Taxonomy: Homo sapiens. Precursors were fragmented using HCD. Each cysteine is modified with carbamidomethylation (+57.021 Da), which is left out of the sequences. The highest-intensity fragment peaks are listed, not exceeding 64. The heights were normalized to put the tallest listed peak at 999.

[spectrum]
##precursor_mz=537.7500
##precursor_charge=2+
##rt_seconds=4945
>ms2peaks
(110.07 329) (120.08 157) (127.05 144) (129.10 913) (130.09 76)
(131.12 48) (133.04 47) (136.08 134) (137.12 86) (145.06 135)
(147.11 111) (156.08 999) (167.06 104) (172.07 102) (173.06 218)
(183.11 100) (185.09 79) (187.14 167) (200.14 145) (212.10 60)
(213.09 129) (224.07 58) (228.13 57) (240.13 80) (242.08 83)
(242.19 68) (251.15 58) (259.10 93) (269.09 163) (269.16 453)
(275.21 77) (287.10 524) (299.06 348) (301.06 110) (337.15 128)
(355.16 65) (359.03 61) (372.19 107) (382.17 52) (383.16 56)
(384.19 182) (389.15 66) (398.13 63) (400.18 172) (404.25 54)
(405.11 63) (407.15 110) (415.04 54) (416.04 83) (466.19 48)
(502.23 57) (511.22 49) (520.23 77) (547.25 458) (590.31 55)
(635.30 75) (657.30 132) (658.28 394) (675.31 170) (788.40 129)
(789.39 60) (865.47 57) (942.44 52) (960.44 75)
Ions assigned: 156.08 is y1 +H; 269.16 is y2 +L; 384.19 is y3 +D; 547.25 is y4 +Y; 675.31 is y5 +Q; 788.40 is y6 +L; 173.06 is b2 +N(+0.98)G; 287.10 is b3 +N; 400.18 is b4 +L; 251.15 is y2-H2O; 657.30 is y5-H2O; 658.28 is y5-NH3; 942.44 is y8-NH3; 269.09 is b3-H2O; 382.17 is b4-H2O; 383.16 is b4-NH3; 511.22 is b5-NH3; 145.06 is a2; 259.10 is a3; 372.19 is a4; 172.07 is internal-GN; 200.14 is internal-NL-CO; 228.13 is internal-NL; 407.15 is internal-QYD; 110.07 is imm H; 136.08 is imm Y
Potential peptides:
1. N(+0.98)GNLQYDLH (confidence 75%)
2. NGN(+0.98)LQYDLH (confidence 15%)
Localization is not certain.
Protein: Gelsolin (GSN, P06396)
Observed mass: 1073.485 Da